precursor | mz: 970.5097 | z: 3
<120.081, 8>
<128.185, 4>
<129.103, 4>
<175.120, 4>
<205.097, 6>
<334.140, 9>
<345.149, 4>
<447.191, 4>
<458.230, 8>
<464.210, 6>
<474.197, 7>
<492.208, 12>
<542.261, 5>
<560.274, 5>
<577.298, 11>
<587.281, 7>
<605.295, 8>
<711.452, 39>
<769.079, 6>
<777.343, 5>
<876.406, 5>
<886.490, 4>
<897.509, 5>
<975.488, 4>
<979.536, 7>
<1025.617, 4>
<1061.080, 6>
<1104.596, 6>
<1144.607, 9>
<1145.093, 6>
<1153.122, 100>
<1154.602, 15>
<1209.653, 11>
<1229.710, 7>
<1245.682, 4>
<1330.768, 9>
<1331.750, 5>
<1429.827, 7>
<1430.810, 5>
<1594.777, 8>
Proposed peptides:
1) FGESALPSYSVNEVVTGFKADPNILVR, secure
Modifications: none
Chemical formula: C132H205N33O41
Mass error: +3.5 ppm
Explained intensity: 74%
Bonds covered: 15 of 26
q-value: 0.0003
From protein: Cytochrome c oxidase subunit III (Celly_1884, F0RCL0)
Neutral mass: 2908.507 Da
Termini: one end was not made by the enzyme
Fragment assignments: {"imm(F)": 120.081, "y1": 175.120, "b2": 205.097, "b3": 334.140, "b5-H2O": 474.197, "b5": 492.208, "a6": 577.298, "b6-H2O": 587.281, "b6": 605.295, "y6": 711.452, "y16 2+": 886.490, "y8": 897.509, "y18 2+": 979.536, "y9": 1025.617, "y19 2+": 1061.080, "y20 2+": 1104.596, "y21-NH3 2+": 1144.607, "y21 2+": 1153.122, "y22 2+": 1209.653, "y11": 1229.710, "y12": 1330.768, "y13": 1429.827}

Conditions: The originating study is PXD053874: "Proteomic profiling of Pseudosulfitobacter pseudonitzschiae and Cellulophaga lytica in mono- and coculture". Species listed for the study: Cellulophaga lytica and Pseudosulfitobacter pseudonitzschiae. Sample details: material: cells from agar colonies; medium: RMAR agar (1.2% agar). The proteins were cleaved with trypsin. MS/MS on Orbitrap Exploris 480, fragmentation by HCD.